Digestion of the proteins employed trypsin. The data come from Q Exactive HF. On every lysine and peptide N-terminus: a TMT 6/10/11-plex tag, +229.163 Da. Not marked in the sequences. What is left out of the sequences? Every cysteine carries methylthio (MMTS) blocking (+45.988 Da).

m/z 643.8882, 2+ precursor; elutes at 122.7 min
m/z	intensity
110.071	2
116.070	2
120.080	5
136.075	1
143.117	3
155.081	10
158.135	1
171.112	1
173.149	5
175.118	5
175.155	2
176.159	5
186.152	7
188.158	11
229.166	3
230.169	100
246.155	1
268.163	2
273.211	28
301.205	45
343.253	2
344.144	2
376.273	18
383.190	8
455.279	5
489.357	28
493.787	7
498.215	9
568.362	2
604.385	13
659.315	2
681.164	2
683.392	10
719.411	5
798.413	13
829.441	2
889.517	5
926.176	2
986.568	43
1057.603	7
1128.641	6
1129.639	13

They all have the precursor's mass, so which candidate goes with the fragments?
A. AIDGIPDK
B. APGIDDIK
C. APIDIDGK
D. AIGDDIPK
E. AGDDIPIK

B. Matches among the b and y ions: 4 for A, 12 for B, 5 for C, 4 for D and 6 for E.

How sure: 0.99
What each peak is: int GI-CO 143.117, int PG 155.081, int GI 171.112, intact tag 230.169, int PGI 268.163, a1 273.211, b1 301.205, int IDD 344.144, y1 376.273, int PGID 383.190, b3 455.279, y2 489.357, y7^2+ 493.787, int PGIDD 498.215, b4 568.362, y3 604.385, b5 683.392, y4 719.411, b6 798.413, y6 889.517, y7 986.568